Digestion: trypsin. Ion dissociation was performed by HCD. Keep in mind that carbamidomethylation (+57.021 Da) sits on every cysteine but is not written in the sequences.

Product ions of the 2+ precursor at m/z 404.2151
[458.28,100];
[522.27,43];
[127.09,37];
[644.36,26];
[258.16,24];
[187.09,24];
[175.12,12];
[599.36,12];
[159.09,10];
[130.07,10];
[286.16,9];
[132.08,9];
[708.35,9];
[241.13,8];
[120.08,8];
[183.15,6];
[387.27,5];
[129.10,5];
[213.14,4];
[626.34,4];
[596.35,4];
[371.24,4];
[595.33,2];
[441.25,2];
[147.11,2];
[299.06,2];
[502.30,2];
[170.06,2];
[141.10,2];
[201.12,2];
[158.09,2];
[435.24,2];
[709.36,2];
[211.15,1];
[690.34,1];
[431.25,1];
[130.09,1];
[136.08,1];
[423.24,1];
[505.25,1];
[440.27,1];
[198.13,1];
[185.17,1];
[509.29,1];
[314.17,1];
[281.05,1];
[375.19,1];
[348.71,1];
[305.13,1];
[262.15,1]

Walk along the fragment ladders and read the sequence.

Since the precursor at m/z 404.2151 has charge 2+, its neutral mass is 806.416 Da.

The y ladder begins at 19.018 (water plus a proton) and is read from the C-terminus:
y1 175.12: +156.10 = R
y3 435.24: +260.12 = a gap that may be L/I + M(+15.99), or P + Y (this step gives no order)
y4 522.27: +87.03 = S
y5 708.35: +186.08 = W
Last y -> MH+ (whole peptide): 99.07 = V

Partial sequence: VWS[260.12]R.

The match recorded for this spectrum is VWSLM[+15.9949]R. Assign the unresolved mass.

260.12: LM[+15.9949], 260.119 by calculation
Its calculated mass is 806.411 Da, and the precursor gives 806.416.

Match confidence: probable
Fragment matches:
m/z 158.09: y1-NH3
m/z 159.09: Imm-W
m/z 175.12: y1
m/z 258.16: a2
m/z 286.16: b2
m/z 305.13: y2-NH3
m/z 371.24: y3-CH4SO
m/z 435.24: y3
m/z 458.28: y4-CH4SO
m/z 505.25: y4-NH3
m/z 522.27: y4
m/z 644.36: y5-CH4SO
m/z 690.34: y5-H2O
m/z 708.35: y5